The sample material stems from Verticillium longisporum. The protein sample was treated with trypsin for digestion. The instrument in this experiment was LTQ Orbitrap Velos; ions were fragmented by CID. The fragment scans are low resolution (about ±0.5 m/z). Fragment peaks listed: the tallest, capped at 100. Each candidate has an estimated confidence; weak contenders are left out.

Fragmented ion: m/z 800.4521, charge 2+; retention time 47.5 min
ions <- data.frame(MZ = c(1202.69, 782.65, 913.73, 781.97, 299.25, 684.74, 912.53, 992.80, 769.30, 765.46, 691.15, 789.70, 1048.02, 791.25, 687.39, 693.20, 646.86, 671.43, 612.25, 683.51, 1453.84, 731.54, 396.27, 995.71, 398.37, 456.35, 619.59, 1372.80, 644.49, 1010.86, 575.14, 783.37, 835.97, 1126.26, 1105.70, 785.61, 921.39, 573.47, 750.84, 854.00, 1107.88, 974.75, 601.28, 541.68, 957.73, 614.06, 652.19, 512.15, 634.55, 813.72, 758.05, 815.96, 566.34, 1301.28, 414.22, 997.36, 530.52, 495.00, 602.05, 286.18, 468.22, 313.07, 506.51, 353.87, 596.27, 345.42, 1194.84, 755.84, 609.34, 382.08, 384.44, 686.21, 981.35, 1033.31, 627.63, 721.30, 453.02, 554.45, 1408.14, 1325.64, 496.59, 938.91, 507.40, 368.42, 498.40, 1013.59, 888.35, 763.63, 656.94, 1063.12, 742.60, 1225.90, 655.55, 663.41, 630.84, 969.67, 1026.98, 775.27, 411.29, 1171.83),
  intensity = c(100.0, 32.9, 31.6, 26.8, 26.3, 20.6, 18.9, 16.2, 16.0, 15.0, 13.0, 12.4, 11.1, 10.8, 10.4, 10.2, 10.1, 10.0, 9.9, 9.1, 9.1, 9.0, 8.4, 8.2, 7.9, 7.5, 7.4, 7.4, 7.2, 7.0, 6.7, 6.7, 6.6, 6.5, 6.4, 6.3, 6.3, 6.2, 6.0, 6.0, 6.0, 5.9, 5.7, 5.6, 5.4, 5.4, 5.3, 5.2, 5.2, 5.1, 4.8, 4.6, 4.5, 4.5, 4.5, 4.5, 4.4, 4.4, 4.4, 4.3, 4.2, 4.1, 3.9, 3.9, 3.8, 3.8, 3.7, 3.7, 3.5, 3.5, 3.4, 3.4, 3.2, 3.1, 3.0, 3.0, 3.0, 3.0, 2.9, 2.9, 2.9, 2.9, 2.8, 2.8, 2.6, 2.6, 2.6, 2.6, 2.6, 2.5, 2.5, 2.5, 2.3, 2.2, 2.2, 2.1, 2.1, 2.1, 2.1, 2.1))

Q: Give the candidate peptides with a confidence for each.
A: NIAVPAGTTLDLSSLK
Reliability: very strong, 98%
Competing matches: n/a

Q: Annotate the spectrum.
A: 299.25 -> b3, 398.37 -> b4, 566.34 -> b6, 644.49 -> y6-H2O, 687.39 -> y14²⁺, 1105.70 -> y11, 1202.69 -> y12, 1372.80 -> y14, 1453.84 -> b15

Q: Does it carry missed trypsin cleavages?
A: It has none.

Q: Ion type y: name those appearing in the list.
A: y11, y12 and y14.